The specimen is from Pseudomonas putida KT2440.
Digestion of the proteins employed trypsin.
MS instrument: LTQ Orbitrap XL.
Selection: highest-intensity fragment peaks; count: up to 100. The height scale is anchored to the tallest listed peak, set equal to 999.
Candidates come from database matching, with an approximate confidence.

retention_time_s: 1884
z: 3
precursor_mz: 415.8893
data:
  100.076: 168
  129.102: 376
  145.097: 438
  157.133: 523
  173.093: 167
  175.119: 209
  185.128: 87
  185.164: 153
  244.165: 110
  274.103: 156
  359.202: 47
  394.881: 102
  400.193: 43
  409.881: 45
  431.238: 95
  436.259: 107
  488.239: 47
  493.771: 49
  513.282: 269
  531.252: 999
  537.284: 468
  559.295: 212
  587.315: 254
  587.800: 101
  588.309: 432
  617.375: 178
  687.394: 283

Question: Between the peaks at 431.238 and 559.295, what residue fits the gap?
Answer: Spacing 128.057 -> glutamine (Q), residue mass 128.059.

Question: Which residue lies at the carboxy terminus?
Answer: R, that is, arginine.

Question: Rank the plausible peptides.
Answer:
  ATSDALKQQGAR, almost certain, 99%

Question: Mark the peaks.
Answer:
145.097: a2
173.093: b2
175.119: y1
274.103: internal-SDA
409.881: parent-H2O+++
431.238: y4
436.259: y8++
493.771: y9++
537.284: y10++
559.295: y5
687.394: y6